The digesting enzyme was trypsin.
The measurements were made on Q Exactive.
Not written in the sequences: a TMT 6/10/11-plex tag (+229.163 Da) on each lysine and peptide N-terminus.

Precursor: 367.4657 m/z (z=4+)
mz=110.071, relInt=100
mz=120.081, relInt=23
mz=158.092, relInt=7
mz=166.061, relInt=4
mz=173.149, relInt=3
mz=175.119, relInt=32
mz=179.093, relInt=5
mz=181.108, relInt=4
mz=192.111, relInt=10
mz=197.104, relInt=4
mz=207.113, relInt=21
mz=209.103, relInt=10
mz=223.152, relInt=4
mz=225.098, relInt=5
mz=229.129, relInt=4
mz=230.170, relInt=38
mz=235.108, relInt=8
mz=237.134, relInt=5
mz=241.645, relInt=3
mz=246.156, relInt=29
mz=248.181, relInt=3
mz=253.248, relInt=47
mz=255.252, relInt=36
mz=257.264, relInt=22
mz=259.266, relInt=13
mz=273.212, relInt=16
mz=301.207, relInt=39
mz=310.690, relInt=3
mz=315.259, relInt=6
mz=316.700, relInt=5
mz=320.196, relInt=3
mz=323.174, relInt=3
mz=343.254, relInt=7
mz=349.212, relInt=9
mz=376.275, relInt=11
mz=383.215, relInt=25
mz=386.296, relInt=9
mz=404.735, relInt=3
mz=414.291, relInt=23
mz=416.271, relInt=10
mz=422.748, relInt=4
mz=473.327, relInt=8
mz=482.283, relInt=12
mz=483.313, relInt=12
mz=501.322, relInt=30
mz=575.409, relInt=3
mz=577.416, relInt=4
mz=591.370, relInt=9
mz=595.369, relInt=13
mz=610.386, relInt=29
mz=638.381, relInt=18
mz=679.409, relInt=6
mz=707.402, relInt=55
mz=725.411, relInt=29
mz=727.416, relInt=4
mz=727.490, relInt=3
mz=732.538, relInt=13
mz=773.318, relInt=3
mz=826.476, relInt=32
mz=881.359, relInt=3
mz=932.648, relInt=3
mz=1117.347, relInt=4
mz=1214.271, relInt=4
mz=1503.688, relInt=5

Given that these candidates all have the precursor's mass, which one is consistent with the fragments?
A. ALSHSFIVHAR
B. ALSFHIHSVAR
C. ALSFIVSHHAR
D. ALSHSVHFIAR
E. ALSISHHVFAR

Option A: ALSHSFIVHAR. Matched b and y fragment ions: 12 for A, 5 for B, 7 for C, 7 for D and 5 for E.

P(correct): 99%
Interpreted peaks:
- 110.071: H immonium
- 120.081: F immonium
- 158.092: y1-NH3+
- 175.119: y1+
- 181.108: internal-HA-CO
- 192.111: y3++
- 197.104: internal-SH-CO
- 207.113: internal-SF-CO
- 209.103: internal-HA
- 225.098: internal-SH
- 229.129: y2-NH3+
- 230.170: whole tag
- 235.108: internal-SF
- 237.134: internal-VH
- 241.645: y4++
- 246.156: y2+
- 273.212: a1+
- 301.207: b1+
- 310.690: b4-H2O++
- 383.215: y3+
- 386.296: a2+
- 414.291: b2+
- 473.327: a3+
- 482.283: y4+
- 483.313: b3-H2O+
- 501.322: b3+
- 595.369: y5+
- 610.386: a4+
- 638.381: b4+
- 707.402: b5-H2O+
- 725.411: b5+